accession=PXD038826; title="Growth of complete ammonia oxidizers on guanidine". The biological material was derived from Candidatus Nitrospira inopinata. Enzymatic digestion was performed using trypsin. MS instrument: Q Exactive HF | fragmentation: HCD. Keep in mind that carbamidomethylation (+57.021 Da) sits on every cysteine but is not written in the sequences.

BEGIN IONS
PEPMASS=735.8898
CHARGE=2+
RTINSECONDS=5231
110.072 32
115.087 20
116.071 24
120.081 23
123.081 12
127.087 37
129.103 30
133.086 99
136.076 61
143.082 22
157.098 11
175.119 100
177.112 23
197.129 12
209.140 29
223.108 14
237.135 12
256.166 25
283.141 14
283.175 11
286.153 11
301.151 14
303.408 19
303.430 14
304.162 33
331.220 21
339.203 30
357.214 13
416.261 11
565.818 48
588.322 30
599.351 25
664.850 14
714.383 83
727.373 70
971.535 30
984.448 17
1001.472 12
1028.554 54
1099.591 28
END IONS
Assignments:
- a2, 115.09
- F immonium, 120.08
- b2, 143.08
- y1, 175.12
- b4-H2O, 283.14
- b4, 301.15
- y5, 599.35
- y13 2+, 664.85
- precursor-NH3 2+, 727.37
- y8, 971.54
- y9, 1028.55
- y10, 1099.59
Best candidate: AATGAAGPFQPVLDR 99%
Calculated monoisotopic mass: 1469.7627 Da
Share of listed intensity explained: 35%
Bonds covered: 7 of 14
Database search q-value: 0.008
Source protein: Putative Peptidase M (NITINOP_1162, A0A0S4KS37)
Protein positions: 615-629
Protein's organism: Candidatus Nitrospira
Precursor neutral mass: 1469.765 Da